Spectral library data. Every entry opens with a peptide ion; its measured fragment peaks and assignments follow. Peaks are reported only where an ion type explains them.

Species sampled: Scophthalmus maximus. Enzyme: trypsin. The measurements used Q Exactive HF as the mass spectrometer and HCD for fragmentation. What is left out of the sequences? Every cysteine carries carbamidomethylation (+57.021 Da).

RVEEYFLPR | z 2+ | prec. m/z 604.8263
mz[120.08] = 65 (imm. F)
mz[136.08] = 39 (imm. Y)
mz[175.12] = 50 (y1)
mz[255.15] = 38 (y2-NH3)
mz[272.17] = 19 (y2)
mz[514.26] = 18 (b4)
mz[595.83] = 20 (p-H2O^2)
mz[596.31] = 100 (p-NH3^2)
mz[695.38] = 17 (y5)
mz[824.40] = 27 (b6)
mz[937.48] = 31 (b7)
mz[1052.55] = 23 (y8)
How sure: very high, 99%